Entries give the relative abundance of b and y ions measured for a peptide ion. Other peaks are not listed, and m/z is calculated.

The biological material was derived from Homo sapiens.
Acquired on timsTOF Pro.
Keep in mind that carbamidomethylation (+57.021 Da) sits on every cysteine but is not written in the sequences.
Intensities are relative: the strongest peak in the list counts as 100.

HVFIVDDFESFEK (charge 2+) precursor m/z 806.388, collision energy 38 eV
384.203 80.9% b3, 423.224 81.9% y3, 497.287 100.0% b4,
510.256 60.6% y4, 596.355 59.6% b5, 786.367 71.3% y6,
901.394 78.7% y7, 973.478 43.6% b8, 1016.421 96.8% y8,
1115.489 45.8% y9, 1228.573 63.8% y10, 1375.642 48.9% y11,
1474.710 64.9% y12

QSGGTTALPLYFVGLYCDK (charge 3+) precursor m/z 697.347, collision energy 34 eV
422.170 63.0% y3, 501.242 71.7% y8++, 585.234 81.2% y4,
603.273 61.6% b7, 698.318 67.4% y5, 716.357 41.3% b8,
755.339 100.0% y6, 854.408 52.2% y7, 909.461 54.3% y16++,
926.494 32.6% b10, 1001.476 63.8% y8, 1089.557 41.3% b11,
1164.539 35.5% y9, 1277.624 58.7% y10

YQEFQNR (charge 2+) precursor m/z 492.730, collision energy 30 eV
292.129 18.4% b2, 417.220 22.2% y3, 564.289 70.4% y4,
693.331 100.0% y5, 821.390 44.1% y6

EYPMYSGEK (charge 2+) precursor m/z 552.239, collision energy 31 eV
293.113 55.6% b2, 333.177 54.3% y3, 420.209 68.9% y4,
583.272 100.0% y5, 714.313 35.8% y6, 811.365 99.3% y7

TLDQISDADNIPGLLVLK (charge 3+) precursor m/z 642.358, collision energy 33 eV
739.508 100.0% y7, 773.368 39.1% b7, 844.405 70.3% b8,
852.592 52.9% y8, 959.432 28.3% b9, 1186.559 45.7% b11

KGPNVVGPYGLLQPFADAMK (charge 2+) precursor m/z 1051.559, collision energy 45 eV
464.217 72.6% y4, 496.288 74.5% b5, 535.254 100.0% y5,
595.356 66.7% b6, 779.376 89.2% y7, 912.494 52.0% b9,
1082.599 19.6% b11, 1190.624 93.1% y11, 1195.683 8.8% b12,
1323.742 34.3% b13, 1507.761 40.2% y14

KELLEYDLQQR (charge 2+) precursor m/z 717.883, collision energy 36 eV
303.178 39.4% y2, 484.313 43.6% b4, 544.320 100.0% y4,
613.356 58.2% b5, 659.347 83.0% y5, 822.410 34.5% y6,
951.453 66.7% y7, 1177.621 31.5% y9, 1306.664 38.8% y10

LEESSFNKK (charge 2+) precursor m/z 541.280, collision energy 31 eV
389.251 73.8% y3, 623.351 60.1% y5, 710.383 83.9% y6,
839.426 100.0% y7, 968.468 36.3% y8

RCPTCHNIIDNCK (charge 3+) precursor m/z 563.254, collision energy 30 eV
414.192 54.2% b3, 463.690 100.0% b7++, 515.240 61.7% b4,
536.213 70.0% y4, 649.297 71.7% y5, 675.270 85.8% b5,
762.381 70.8% y6, 812.329 56.7% b6, 876.424 50.8% y7,
1039.456 31.7% b8, 1274.562 41.7% y10

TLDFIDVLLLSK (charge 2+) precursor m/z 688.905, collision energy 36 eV
477.234 50.4% b4, 672.465 100.0% y6, 900.576 53.0% y8,
1047.645 59.8% y9, 1162.672 23.1% y10

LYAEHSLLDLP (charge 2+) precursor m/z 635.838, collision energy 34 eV
614.293 51.6% b5, 701.325 100.0% b6, 814.409 46.1% b7,
927.493 46.9% b8, 1042.520 90.6% b9, 1155.604 81.2% b10